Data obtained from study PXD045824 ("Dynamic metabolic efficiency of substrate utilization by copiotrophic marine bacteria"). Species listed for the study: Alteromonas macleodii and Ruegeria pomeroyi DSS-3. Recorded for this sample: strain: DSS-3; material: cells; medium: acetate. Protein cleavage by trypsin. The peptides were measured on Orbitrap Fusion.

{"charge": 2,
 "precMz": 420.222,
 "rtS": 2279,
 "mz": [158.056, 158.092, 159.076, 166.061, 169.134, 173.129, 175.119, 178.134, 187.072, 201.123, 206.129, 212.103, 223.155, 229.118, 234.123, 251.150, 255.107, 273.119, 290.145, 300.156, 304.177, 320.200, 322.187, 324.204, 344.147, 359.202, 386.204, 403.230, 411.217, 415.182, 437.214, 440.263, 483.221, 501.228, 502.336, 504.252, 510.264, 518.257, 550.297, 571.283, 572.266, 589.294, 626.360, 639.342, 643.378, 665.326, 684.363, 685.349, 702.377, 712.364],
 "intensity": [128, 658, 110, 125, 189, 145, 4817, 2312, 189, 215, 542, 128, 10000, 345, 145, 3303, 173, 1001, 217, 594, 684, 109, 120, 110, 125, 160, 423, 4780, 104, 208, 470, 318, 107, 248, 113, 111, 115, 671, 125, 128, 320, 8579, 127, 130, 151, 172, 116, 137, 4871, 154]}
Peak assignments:
* 175.119 = y1 +R
* 290.145 = y2 +D
* 403.230 = y3 +L
* 518.257 = y4 +D
* 589.294 = y5 +A
* 702.377 = y6 +I
* 251.150 = b2 +HI
* 322.187 = b3 +A
* 437.214 = b4 +D
* 550.297 = b5 +L
* 665.326 = b6 +D
* 158.092 = y1-NH3
* 273.119 = y2-NH3
* 386.204 = y3-NH3
* 501.228 = y4-NH3
* 571.283 = y5-H2O
* 572.266 = y5-NH3
* 684.363 = y6-H2O
* 685.349 = y6-NH3
* 304.177 = b3-H2O
* 223.155 = a2
* 411.217 = p-H2O++
* 159.076 = internal-AD-CO
* 187.072 = internal-AD
* 201.123 = internal-DL-CO
* 229.118 = internal-DL
* 300.156 = internal-IAD
* 344.147 = internal-DLD
* 415.182 = internal-ADLD
Likeliest peptide: HIADLDR
How sure: 99%
Modified residues: none | Formula: C35H58N12O12 | Monoisotopic mass: 838.4297 Da | Explained intensity: 89% | Bond coverage: 6 of 6 | From protein: Manganese ABC transporter, periplasmic protein (sitA, Q5LN46) | Position in protein: 164-170 | Order not fixed by the main ion series: none